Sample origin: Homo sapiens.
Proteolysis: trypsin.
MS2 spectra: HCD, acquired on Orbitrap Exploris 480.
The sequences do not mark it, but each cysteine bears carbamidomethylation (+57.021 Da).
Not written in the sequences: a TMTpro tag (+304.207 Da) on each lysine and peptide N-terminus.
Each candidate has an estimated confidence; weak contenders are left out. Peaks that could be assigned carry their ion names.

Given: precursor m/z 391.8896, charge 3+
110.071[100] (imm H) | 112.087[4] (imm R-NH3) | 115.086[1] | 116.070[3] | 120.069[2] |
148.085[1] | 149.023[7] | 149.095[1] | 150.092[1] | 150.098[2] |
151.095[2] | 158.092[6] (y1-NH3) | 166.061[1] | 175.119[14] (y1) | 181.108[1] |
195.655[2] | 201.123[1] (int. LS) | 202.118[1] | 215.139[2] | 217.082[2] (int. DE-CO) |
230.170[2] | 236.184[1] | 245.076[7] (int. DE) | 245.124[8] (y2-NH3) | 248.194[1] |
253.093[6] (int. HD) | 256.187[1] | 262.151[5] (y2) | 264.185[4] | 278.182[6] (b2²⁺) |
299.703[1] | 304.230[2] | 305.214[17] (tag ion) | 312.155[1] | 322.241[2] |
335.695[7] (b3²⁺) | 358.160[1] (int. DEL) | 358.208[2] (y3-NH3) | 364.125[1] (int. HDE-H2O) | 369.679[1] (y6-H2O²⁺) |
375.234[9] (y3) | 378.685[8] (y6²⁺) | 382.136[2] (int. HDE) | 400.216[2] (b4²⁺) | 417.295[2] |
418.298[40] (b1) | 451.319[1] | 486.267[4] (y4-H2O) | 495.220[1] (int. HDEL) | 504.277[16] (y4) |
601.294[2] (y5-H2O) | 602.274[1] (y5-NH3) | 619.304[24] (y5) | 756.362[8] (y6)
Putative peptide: IHDELSR, confident, 99%
Modifications: only the fixed ones; Explained intensity: 87%; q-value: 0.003; From protein: Leucine repeat adapter protein 25 (FAM89B, Q8N5H3); Location: 51-57; Measured neutral mass: 1172.647 Da